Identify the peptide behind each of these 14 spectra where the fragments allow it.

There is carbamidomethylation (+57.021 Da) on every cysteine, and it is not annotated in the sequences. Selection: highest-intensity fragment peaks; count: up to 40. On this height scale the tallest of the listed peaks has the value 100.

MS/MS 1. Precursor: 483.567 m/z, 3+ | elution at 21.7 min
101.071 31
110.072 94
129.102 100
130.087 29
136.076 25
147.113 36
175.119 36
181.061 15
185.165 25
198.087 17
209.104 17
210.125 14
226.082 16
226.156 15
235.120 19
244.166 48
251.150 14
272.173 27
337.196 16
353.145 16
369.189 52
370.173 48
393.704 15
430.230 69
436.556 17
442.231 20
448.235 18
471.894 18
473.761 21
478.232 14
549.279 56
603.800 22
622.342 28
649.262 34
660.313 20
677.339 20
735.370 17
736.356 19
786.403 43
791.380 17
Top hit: QNPHHVHEWHK
Estimated probability: 0.90
Formula: C65H89N23O16
Bonds covered: 3 of 10
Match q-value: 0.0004
Observed mass: 1447.679 Da
Ions assigned: a1 (101.071) | imm(H) (110.072) | y1-18 (129.102) | y1-17 (130.087) | y1 (147.113) | b2-17 (226.082) | y7-17^2 (478.232) | y9^2 (603.800) | y5 (736.356)

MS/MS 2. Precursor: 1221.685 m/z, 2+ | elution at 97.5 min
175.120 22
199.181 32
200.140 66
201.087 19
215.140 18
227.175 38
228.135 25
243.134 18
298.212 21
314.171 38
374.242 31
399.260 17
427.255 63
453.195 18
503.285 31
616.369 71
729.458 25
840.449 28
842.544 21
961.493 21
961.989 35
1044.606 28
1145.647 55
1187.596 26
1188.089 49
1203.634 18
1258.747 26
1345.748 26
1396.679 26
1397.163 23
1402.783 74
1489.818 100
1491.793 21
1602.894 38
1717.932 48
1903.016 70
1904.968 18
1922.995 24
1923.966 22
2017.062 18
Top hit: LIAELGQDLSGSITSDLILENIK
Estimated probability: 0.90
Formula: C107H184N26O38
Bonds covered: 17 of 22
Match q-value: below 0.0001
Observed mass: 2441.355 Da
Ions assigned: a2 (199.181) | int. NI-28 (200.140) | int. AE (201.087) | int. IT (215.140) | b2 (227.175) | int. NI (228.135) | int. EL (243.134) | b3 (298.212) | int. IAE (314.171) | y3 (374.242) | a4 (399.260) | b4 (427.255) | y4 (503.285) | y5 (616.369) | y6 (729.458) | b8 (840.449) | y7 (842.544) | y9 (1044.606) | y10 (1145.647) | y11 (1258.747) | y12 (1345.748) | y13 (1402.783) | y14 (1489.818) | y15 (1602.894) | y16 (1717.932) | y18 (1903.016)

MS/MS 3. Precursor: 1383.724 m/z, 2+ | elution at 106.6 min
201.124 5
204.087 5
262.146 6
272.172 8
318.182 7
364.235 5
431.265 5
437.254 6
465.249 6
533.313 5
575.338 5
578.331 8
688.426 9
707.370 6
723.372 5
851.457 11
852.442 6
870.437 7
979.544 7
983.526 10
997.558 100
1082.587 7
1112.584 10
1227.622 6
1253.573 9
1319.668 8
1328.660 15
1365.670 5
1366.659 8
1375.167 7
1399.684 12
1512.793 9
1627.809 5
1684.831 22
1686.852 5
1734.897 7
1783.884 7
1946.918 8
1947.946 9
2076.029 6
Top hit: LFGFLLEYVGDLATDDPPDLTVIDK
Estimated probability: 0.99
Formula: C129H196N26O41
Bonds covered: 15 of 24
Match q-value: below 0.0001
Observed mass: 2765.433 Da
Ions assigned: int. TV (201.124) | b3 (318.182) | int. GFLL (431.265) | a4 (437.254) | b4 (465.249) | y5 (575.338) | b5 (578.331) | y6 (688.426) | y9-18 (979.544) | b8 (983.526) | y9 (997.558) | b9 (1082.587) | y10 (1112.584) | y11 (1227.622) | y12 (1328.660) | y13 (1399.684) | y14 (1512.793) | y15 (1627.809) | y16 (1684.831) | y17 (1783.884) | y19 (2076.029)

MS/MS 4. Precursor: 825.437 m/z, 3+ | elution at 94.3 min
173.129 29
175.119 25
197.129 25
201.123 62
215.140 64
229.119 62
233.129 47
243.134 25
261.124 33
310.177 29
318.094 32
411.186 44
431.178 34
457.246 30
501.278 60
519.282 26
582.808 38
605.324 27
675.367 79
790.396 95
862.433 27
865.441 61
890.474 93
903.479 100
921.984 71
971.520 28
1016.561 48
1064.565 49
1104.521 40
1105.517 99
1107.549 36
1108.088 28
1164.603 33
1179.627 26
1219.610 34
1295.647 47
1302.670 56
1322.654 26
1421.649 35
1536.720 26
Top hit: YPPASLHAVLDMYLLDGVTEAAK
Estimated probability: 0.90
Formula: C113H176N26O34S
Bonds covered: 8 of 22
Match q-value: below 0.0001
Observed mass: 2473.289 Da
Ions assigned: y2-17 (201.123) | a2 (233.129) | b2 (261.124) | y5 (519.282) | b11^2 (582.808) | y7 (675.367) | y8 (790.396) | y9 (903.479) | y10 (1016.561) | b11 (1164.603) | y11 (1179.627) | b12 (1295.647)

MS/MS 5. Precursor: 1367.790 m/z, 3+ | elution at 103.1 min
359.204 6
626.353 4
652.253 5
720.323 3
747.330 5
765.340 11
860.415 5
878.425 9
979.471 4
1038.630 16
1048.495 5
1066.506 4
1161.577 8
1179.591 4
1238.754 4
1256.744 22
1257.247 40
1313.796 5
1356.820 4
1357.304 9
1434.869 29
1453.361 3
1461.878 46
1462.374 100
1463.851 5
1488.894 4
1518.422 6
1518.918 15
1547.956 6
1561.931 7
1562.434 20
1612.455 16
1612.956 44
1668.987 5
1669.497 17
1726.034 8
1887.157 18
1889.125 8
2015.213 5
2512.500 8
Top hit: AYGSSGELITSLPISIPLSTVQPNKLPVSIPLASVVLPSR
Estimated probability: 0.90
Formula: C187H314N46O56
Bonds covered: 15 of 39
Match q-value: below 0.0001
Observed mass: 4100.348 Da
Ions assigned: y3 (359.204) | int. PLSTVQ (626.353) | b7 (652.253) | b8-18 (747.330) | b8 (765.340) | b9-18 (860.415) | b9 (878.425) | b10 (979.471) | y10 (1038.630) | b11-18 (1048.495) | b11 (1066.506) | b12-18 (1161.577) | b12 (1179.591) | y12 (1238.754) | y24^2 (1256.744) | y24^2 iso1 (1257.247) | y26^2 (1356.820) | y14 (1434.869) | y28-17^2 (1453.361) | y28^2 (1461.878) | y28^2 iso1 (1462.374) | y29^2 (1518.422) | y29^2 iso1 (1518.918) | y15 (1547.956) | y30^2 (1561.931) | y30^2 iso1 (1562.434) | y31^2 (1612.455) | y31^2 iso1 (1612.956) | y32^2 (1668.987) | y32^2 iso1 (1669.497) | y18 (1887.157) | y19 (2015.213) | y24 (2512.500)

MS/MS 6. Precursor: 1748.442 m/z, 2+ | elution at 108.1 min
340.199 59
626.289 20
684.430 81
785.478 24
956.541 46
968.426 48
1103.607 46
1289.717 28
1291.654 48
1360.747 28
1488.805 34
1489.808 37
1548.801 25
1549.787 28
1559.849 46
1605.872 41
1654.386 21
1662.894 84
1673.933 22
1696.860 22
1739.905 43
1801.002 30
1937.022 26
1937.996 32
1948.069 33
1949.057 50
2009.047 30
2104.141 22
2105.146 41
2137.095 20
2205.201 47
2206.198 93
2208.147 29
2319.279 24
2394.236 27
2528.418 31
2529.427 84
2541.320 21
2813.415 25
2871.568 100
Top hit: GDNPNKPMNPLITGVFGAIAGAASVFGNTPLDVIK
Estimated probability: 0.90
Formula: C157H251N41O47S
Bonds covered: 14 of 34
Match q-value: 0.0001
Observed mass: 3494.869 Da
Ions assigned: int. PNK (340.199) | b6 (626.289) | y6 (684.430) | y7 (785.478) | y9 (956.541) | b9 (968.426) | y10 (1103.607) | y12 (1289.717) | b12 (1291.654) | y13 (1360.747) | y15 (1488.805) | y15 iso1 (1489.808) | b15 (1548.801) | y16 (1559.849) | parent-17^2 (1739.905) | y19 (1801.002) | b19 (1937.022) | y20 (1948.069) | y20 iso1 (1949.057) | y22 (2104.141) | y22 iso1 (2105.146) | y23 (2205.201) | y23 iso1 (2206.198) | y26 (2528.418) | y26 iso1 (2529.427)

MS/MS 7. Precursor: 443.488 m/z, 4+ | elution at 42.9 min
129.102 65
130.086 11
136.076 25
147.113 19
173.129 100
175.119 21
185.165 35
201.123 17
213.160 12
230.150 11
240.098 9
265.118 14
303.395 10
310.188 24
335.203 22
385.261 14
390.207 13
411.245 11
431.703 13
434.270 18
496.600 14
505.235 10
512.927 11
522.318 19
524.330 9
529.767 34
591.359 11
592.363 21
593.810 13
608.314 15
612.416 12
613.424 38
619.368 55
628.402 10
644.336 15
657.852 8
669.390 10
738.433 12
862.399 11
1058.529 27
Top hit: SLQQVDEHSKPPHLR
Estimated probability: 0.90
Formula: C76H123N25O24
Bonds covered: 6 of 14
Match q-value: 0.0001
Observed mass: 1769.923 Da
Ions assigned: a2 (173.129) | y1 (175.119) | b2 (201.123) | y5^2 (310.188) | y4 (522.318) | y10^2 (608.314) | y5 (619.368) | y11^2 (657.852)

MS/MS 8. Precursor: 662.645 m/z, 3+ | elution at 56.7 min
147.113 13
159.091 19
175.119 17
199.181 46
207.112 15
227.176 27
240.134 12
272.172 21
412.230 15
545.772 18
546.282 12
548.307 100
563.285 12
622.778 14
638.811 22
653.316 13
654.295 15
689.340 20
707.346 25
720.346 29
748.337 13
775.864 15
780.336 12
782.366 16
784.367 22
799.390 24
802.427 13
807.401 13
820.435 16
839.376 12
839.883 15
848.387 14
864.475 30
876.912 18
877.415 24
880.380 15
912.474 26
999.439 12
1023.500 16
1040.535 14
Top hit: ILEAWEANDHTQAAGGM(+15.99)R
Estimated probability: 0.90
Formula: C83H128N26O29S
Bonds covered: 5 of 17
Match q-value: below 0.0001
Observed mass: 1984.913 Da
Ions assigned: imm(W) (159.091) | y1 (175.119) | a2 (199.181) | b2 (227.176) | y12^2 (622.778) | y14-64^2 (748.337) | b14^2 (775.864) | y14^2 (780.336) | y16^2 (880.380)

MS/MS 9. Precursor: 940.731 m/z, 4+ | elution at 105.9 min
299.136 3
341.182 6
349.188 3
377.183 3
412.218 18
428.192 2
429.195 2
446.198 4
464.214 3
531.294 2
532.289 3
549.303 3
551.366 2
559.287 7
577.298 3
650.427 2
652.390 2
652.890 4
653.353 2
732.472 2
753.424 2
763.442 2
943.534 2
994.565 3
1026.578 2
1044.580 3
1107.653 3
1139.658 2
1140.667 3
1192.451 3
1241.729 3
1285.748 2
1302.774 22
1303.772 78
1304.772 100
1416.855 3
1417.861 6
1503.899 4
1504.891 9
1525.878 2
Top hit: M(+15.99)DGGSGGLGSGDNAPTTEALFVALGAGVTALSHPLLYVK
Estimated probability: 0.60
Observed mass: 3758.895 Da
Ions assigned: y6 (732.472) | y15^2 (763.442) | y10 (1140.667) | b14 (1192.451) | y11 (1241.729) | y15 (1525.878)

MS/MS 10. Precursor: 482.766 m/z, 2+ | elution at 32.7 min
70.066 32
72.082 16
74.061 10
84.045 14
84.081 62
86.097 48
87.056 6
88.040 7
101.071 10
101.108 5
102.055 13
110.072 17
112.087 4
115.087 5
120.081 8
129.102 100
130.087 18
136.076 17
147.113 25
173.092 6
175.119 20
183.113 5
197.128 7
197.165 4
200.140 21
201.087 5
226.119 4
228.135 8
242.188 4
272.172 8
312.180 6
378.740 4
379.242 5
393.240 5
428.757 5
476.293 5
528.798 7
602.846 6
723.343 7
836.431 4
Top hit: KINFSNNK
Estimated probability: 0.90
Formula: C42H69N13O13
Bonds covered: 3 of 7
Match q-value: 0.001
Observed mass: 963.517 Da
Ions assigned: imm(K-17) (84.081) | imm(L/I) (86.097) | imm(N) (87.056) | a1 (101.108) | imm(F) (120.081) | y1-18 (129.102) | y1-17 (130.087) | y1 (147.113) | b2 (242.188) | y6 (723.343) | y7 (836.431)

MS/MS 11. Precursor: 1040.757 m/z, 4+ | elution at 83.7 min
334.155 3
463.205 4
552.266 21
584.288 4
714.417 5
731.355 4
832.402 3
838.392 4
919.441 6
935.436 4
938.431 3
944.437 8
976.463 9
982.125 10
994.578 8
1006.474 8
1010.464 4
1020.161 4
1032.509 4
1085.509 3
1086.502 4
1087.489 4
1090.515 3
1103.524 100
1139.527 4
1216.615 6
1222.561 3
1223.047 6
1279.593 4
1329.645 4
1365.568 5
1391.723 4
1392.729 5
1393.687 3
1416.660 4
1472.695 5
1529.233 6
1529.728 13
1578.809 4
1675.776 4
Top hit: KYGVFFDDDYDYLQHLKEPSGPSELIPSSTFSAHNR
Estimated probability: 0.90
Formula: C189H271N47O60
Bonds covered: 11 of 35
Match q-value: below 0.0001
Observed mass: 4158.999 Da
Ions assigned: y10^2 (552.266) | y5 (584.288) | y6 (731.355) | y7 (832.402) | y8 (919.441) | b24^3 (944.437) | b25^3 (982.125) | y9 (1006.474) | b16^2 (1010.464) | y10-18 (1085.509) | y10-17 (1086.502) | b9 (1087.489) | y10 (1103.524) | y11 (1216.615) | b20-17^2 (1222.561) | b11 (1365.568) | b25^2 (1472.695) | b26^2 (1529.233) | b26^2 iso1 (1529.728)

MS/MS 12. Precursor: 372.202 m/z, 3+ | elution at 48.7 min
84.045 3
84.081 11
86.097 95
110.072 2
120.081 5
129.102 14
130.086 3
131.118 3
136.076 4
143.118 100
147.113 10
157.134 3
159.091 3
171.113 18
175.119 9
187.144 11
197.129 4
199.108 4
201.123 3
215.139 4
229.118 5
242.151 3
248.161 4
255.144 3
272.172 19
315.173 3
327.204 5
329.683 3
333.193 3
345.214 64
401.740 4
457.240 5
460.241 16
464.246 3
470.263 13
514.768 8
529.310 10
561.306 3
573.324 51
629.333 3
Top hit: KPSGSPDLWK
Estimated probability: 0.90
Formula: C51H79N13O15
Bonds covered: 4 of 9
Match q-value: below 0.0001
Observed mass: 1113.584 Da
Ions assigned: imm(K-17) (84.081) | imm(L/I) (86.097) | y1-18 (129.102) | y1-17 (130.086) | y1 (147.113) | imm(W) (159.091) | y5^2 (329.683) | y2 (333.193) | b5 (457.240) | y4 (561.306)

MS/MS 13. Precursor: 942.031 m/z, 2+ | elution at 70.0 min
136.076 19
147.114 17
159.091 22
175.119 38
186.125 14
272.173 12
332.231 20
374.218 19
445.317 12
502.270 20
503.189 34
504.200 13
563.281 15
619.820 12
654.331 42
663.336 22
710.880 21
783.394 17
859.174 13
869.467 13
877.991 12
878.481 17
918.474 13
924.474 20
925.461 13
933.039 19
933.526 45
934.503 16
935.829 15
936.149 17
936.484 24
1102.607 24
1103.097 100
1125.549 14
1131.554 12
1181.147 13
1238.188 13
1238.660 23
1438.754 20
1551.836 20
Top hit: RDFNHINVELSLLGKK
Estimated probability: 0.90
Formula: C84H139N25O24
Bonds covered: 7 of 15
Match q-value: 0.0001
Observed mass: 1882.047 Da
Ions assigned: y1 (147.114) | y3 (332.231) | y4 (445.317) | b9^2 (563.281) | b10^2 (619.820) | b11-18^2 (654.331) | b11^2 (663.336) | b12-18^2 (710.880) | b6 (783.394) | parent-17^2 (933.526) | b9 (1125.549) | b12 (1438.754) | b13 (1551.836)

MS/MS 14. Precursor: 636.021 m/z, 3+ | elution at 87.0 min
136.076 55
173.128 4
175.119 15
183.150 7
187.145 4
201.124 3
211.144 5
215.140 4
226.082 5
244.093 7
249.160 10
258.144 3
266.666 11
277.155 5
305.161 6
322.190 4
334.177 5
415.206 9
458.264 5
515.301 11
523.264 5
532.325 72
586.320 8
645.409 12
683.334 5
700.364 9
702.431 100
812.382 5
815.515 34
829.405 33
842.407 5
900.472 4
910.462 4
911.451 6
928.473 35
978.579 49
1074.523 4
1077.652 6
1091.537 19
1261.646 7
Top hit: KETVQNEVYLGLPIFR
Estimated probability: 0.99
Formula: C88H140N22O25
Bonds covered: 12 of 15
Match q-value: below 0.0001
Observed mass: 1905.041 Da
Ions assigned: imm(Y) (136.076) | int. TV-28 (173.128) | y1 (175.119) | int. LP-28 (183.150) | int. TV (201.124) | int. LP (211.144) | int. NE-18 (226.082) | int. NE (244.093) | int. YL-28 (249.160) | b2 (258.144) | y4^2 (266.666) | int. YL (277.155) | y2-17 (305.161) | y2 (322.190) | int. YLG (334.177) | b7^2 (415.206) | b4 (458.264) | y4-17 (515.301) | y4 (532.325) | b5 (586.320) | y5 (645.409) | b6-17 (683.334) | b6 (700.364) | y6 (702.431) | b7-17 (812.382) | y7 (815.515) | b7 (829.405) | b8-18 (910.462) | b8-17 (911.451) | b8 (928.473) | y8 (978.579) | y9 (1077.652) | b9 (1091.537) | b11 (1261.646)

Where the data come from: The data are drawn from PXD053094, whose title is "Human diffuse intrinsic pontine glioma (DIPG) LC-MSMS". The sample was obtained from Homo sapiens. Conditions of this sample: material: anti-Flag immunoprecipitate from whole-cell lysate; extract: Flag affinity pull-down, SDS-PAGE gel bands. The digest was prepared with trypsin. Precursors were fragmented using HCD; instrument: Q Exactive HF.